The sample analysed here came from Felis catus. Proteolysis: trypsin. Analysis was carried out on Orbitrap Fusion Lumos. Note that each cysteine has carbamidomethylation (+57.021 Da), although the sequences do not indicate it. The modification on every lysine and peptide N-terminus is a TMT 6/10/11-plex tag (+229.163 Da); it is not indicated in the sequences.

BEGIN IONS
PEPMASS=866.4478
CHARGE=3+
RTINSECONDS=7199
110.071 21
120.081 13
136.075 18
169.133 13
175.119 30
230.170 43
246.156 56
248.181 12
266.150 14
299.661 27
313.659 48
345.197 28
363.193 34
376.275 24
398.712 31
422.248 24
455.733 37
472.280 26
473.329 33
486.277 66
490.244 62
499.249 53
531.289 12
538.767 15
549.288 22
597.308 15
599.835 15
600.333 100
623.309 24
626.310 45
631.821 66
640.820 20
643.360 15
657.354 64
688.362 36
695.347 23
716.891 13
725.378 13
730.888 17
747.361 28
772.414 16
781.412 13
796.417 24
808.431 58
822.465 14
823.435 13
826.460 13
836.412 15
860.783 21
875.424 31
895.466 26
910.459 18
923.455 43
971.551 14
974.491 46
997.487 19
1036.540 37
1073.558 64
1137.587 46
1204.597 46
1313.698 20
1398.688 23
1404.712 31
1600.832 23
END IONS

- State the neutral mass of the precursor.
  Neutral mass = 3 × (m/z − 1.00728) = 2596.322 Da.

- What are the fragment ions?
  175.119 [y1 +R], 246.156 [y2 +A], 531.289 [y5 +IGD], 266.150 [y5^2], 747.361 [y7 +SE], 875.424 [y8 +Q], 974.491 [y9 +V], 1073.558 [y10 +V], 1204.597 [y11 +M], 1404.712 [y13 +SI], 1600.832 [y15 +PV], 345.197 [b1 +N[+0.9840]], 626.310 [b4 +GSH], 313.659 [b4^2], 725.378 [b5 +V], 363.193 [b5^2], 796.417 [b6 +A], 398.712 [b6^2], 910.459 [b7 +N], 455.733 [b7^2], 997.487 [b8 +S], 499.249 [b8^2], 597.308 [b10^2 +PV], 640.820 [b11^2 +S], 490.244 [b8-H2O^2], 538.767 [b9-H2O^2], 631.821 [b11-H2O^2], 688.362 [b12-H2O^2], 110.071 [immonium H], 230.170 [cleaved tag]

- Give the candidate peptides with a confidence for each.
  N[+0.9840]GSHVANSPVSIMVVQSEIGDAR, 0.99

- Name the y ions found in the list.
  y1, y2, y5, y7, y8, y9, y10, y11, y13 and y15.

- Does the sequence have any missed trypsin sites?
  None were missed.